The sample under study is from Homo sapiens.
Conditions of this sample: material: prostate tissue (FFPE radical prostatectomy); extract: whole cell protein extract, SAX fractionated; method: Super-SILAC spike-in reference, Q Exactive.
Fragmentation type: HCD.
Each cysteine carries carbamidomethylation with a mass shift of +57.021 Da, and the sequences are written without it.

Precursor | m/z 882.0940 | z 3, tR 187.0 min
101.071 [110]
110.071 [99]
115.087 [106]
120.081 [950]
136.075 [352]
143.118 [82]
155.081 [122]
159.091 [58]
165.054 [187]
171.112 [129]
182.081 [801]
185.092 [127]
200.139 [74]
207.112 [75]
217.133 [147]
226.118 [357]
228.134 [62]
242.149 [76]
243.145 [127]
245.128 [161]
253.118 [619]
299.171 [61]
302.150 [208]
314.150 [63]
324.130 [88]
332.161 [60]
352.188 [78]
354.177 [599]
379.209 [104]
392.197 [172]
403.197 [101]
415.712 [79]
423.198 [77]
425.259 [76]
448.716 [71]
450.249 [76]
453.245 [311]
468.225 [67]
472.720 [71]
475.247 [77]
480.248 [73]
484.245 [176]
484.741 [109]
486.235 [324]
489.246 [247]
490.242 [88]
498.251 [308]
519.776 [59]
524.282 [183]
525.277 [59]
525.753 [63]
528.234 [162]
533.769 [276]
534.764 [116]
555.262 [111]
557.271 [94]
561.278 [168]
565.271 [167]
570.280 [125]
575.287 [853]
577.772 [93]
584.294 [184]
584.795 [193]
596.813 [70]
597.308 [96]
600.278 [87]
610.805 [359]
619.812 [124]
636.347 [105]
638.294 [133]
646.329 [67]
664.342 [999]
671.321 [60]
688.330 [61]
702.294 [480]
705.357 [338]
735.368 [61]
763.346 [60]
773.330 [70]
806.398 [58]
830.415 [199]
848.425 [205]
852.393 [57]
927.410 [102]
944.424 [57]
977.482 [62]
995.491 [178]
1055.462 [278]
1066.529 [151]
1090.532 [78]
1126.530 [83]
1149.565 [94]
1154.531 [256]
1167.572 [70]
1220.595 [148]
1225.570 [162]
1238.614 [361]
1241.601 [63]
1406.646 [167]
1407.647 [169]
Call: IQHADVPSFATAPFFYM(+15.99)PQQVAY [near certain]
Molecular formula: C125H174N28O34S | Mass error: +5.1 ppm | Matched intensity: 74% | Species: Homo sapiens | Order taken from the database: I1-Q2, P7-S8, P13-Y16, P18-Q19
Explained peaks: 664.342 b6, 120.081 imm F, 575.287 b11-H2O(2+), 182.081 y1, 253.118 y2, 354.177 internal-PQQ, 702.294 internal-PFFYM(+15.99), 1238.614 b12, 610.805 b12-H2O(2+), 226.118 internal-PQ, 136.075 imm Y, 705.357 y6, 453.245 internal-PQQV, 498.251 b9(2+), 533.769 b10(2+), 489.246 b9-H2O(2+), 848.425 b8, 830.415 b8-H2O, 584.795 b11(2+) 13C, 584.294 b11(2+), 524.282 internal-PQQVA, 995.491 b9, 392.197 internal-PFF, 1407.647 y11 13C, 565.271 b5, 1406.646 y11, 245.128 internal-PF, 1066.529 b10, 1220.595 b12-H2O, 217.133 internal-PF-CO, 171.112 internal-VA, 185.092 internal-PS, 619.812 b12(2+), 555.262 internal-PFFY, 101.071 imm Q, 636.347 a6, 379.209 b3, 403.197 internal-PSFA, 110.071 imm H, 1149.565 b11-H2O, 324.130 internal-HAD, 143.118 internal-VA-CO, 415.712 b8-H2O(2+), 352.188 y3, 423.198 internal-HADV, 242.149 b2, 450.249 b4, 200.139 internal-QV-CO, 480.248 y4, 1167.572 b11, 646.329 b6-H2O, 314.150 internal-PSF-H2O, 228.134 internal-QV, 977.482 b9-H2O, 688.330 y6-NH3, 299.171 internal-QVA, 332.161 internal-PSF, 806.398 b15-H2O(2+), 852.393 y7